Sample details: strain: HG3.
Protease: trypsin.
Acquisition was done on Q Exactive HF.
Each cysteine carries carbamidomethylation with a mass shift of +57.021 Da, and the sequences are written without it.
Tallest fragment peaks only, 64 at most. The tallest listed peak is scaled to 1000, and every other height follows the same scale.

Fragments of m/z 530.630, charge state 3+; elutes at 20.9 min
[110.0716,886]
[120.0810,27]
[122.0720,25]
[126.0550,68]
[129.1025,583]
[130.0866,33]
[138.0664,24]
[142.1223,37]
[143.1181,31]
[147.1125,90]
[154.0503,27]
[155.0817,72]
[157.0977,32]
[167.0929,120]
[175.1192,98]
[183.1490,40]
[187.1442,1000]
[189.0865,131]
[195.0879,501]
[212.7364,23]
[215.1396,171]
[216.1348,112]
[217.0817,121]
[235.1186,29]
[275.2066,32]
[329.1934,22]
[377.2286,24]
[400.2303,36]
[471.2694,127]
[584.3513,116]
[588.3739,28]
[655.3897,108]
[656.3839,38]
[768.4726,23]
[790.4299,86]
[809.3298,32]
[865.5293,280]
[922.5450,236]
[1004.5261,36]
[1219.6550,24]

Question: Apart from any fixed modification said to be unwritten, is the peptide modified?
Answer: No modifications to list.

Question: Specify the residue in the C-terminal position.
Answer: It is lysine (K).

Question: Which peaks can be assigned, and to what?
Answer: y1 at 147.1125, y2 at 275.2066, y5 at 588.3739, y7 at 790.4299, y9 at 1004.5261, y11 at 1219.6550, b2 at 215.1396, y1-H2O at 129.1025, y1-NH3 at 130.0866, a2 at 187.1442

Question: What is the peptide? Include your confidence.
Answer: TLGVSKDVSDAELKK
Certainty: very high
Also possible: -

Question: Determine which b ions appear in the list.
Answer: b2.